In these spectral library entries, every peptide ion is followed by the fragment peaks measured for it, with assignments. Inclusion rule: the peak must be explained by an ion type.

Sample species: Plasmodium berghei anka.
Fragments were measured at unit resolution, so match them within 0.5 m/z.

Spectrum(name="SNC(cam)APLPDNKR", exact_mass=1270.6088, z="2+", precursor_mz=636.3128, masses=[175.09, 185.06, 202.09, 362.07, 417.19, 420.33, 612.35, 629.16, 630.29, 742.24, 839.38, 840.35, 910.36, 911.36], heights=[12, 7, 12, 19, 15, 10, 8, 31, 13, 8, 100, 30, 21, 10], annotation=["y1", "b2-NH3", "b2", "b3", "y3", "y7^2", "y5-NH3", "y5", "y5+i", "y6", "y7", "y7+i", "y8", "y8+i"])
Conf.: 99%